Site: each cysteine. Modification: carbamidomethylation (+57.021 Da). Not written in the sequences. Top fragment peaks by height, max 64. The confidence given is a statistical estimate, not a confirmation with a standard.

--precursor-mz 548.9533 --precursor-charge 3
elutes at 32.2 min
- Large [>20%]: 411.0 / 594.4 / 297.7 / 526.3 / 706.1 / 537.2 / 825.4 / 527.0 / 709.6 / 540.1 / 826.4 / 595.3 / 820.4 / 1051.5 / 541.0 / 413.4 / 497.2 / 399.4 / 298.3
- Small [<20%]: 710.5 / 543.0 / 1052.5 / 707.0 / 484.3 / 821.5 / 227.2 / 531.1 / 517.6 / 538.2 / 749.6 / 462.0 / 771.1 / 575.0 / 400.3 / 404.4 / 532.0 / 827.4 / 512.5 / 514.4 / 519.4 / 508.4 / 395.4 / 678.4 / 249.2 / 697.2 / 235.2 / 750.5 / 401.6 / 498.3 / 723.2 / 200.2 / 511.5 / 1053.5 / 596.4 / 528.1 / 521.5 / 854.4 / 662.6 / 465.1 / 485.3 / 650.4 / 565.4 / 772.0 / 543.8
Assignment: FSSSRLFPEPPPQR
Est. probability: 0.99
Formula: C75H113N21O21 | Calculated mass: 1643.8420 Da | Bonds covered: 8 of 13 | Observed mass: 1643.838 Da | Residues the ladder does not order: S3-L6, P12-R14
Fragment annotation:
y3	400.3
y4	497.2
y4++	249.2
y5	594.4
y5++	297.7
y6	723.2
y7	820.4
y7++	411.0
y8++	484.3
y12++	706.1
y13++	749.6
b2	235.2
b6	678.4
b7	825.4
b7++	413.4
b8++	462.0
b9	1051.5
b9++	526.3
b10++	575.0
b7-H2O++	404.4
a5	537.2
a6	650.4
p-H2O+++	543.0
y4 isotope	498.3
y5 isotope	595.3
y7 isotope	821.5
b7 isotope	826.4
b9 isotope	1052.5

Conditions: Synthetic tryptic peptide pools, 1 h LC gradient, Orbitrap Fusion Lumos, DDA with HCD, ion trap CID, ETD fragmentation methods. Dissociation method: CID. The fragment scans are low resolution (about ±0.5 m/z). Sample: chemically synthesised peptides.